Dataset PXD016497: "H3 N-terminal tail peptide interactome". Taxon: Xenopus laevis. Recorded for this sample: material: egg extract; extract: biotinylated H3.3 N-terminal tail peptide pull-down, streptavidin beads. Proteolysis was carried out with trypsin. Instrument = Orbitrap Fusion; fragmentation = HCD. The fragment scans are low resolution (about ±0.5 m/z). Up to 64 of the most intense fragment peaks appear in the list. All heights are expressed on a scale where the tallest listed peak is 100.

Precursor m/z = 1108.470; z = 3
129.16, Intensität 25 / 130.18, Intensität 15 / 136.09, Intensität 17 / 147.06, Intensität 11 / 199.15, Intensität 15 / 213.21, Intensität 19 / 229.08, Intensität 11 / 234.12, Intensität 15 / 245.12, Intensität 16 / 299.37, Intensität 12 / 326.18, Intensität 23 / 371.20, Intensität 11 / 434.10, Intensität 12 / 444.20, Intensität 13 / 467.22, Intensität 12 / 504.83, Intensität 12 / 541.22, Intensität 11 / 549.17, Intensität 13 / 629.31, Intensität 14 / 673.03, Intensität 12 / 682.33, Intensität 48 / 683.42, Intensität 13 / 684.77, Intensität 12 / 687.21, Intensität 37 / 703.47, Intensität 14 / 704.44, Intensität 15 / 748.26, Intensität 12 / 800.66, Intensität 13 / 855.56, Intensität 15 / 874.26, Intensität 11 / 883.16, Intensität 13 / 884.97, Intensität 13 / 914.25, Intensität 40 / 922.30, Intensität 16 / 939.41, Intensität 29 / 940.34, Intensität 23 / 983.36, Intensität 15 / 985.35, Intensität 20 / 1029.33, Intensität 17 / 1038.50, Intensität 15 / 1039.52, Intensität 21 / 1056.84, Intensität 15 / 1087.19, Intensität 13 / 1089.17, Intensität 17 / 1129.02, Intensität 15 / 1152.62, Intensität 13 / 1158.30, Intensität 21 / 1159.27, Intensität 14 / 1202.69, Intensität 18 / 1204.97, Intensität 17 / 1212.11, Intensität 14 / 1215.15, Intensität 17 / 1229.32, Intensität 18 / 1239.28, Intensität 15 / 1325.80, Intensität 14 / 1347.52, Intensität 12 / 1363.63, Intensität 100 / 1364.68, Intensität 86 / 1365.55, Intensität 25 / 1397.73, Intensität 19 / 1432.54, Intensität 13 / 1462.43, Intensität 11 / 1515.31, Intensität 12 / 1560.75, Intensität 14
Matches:
1. QSMDGNAPLASGEDEDDEVPDLVENFDEASK: probable, 90%
Chemical formula: C136H207N35O60S | Explained intensity: 43% | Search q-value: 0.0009 | Observed mass: 3322.388 Da | Stretches of unproven order: Q1-L9, S11-E18, E24-F26, E28-A29
Annotated peaks: y(12) (1363.63), y(12) 13C (1364.68), y(12)++ (682.33), b(9) (914.25), b(7)-NH3 or b(14)++ (687.21), y(8) (939.41), y(1)-H2O (129.16), b(10) (985.35), b(20)++ (1029.33), y(8)-NH3 or b(18)-H2O++ (922.30), y(2) (234.12), y(9) (1038.50), b(4)-H2O (444.20), y(5) (549.17), b(21)++ (1087.19), y(4) (434.10), y(1) (147.06), y(13) (1462.43)